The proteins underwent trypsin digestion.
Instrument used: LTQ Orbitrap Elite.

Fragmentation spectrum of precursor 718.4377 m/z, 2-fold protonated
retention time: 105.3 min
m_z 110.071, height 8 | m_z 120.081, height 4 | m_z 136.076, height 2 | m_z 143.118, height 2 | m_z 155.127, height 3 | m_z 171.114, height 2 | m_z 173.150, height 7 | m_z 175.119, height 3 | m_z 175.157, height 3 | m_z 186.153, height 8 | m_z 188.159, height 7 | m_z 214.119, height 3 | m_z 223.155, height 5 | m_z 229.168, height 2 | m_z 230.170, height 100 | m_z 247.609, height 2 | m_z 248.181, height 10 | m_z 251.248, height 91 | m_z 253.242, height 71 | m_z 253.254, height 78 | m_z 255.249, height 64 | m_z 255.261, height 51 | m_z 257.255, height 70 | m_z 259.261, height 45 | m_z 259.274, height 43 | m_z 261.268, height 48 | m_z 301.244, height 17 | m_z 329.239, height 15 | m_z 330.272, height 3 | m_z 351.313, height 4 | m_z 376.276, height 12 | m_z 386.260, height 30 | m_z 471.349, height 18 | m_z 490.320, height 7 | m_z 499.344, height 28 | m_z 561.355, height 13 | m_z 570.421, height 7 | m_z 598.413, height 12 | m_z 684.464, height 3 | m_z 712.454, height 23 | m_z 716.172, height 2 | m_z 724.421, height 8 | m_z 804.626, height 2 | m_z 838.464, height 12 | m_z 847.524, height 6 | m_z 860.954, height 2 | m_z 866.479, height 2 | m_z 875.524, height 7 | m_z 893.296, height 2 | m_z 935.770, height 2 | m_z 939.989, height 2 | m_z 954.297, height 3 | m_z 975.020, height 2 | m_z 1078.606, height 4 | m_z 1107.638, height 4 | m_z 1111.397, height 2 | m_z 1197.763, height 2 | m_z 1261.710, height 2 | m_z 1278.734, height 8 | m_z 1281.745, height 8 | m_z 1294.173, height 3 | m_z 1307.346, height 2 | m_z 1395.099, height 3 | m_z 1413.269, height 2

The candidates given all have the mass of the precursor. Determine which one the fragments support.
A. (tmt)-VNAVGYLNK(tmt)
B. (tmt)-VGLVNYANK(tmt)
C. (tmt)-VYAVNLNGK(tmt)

It is B, (tmt)-VGLVNYANK(tmt). Matched fragment ions of the b and y series: 4 for A, 12 for B and 3 for C.

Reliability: confident
Identified fragments: 136.076 is immonium Y, 230.170 is whole tag, 301.244 is a1, 329.239 is b1, 376.276 is y1, 386.260 is b2, 471.349 is a3, 490.320 is y2, 499.344 is b3, 561.355 is y3, 570.421 is a4, 598.413 is b4, 684.464 is a5, 712.454 is b5, 724.421 is y4, 838.464 is y5, 847.524 is a6, 875.524 is b6, 1107.638 is y8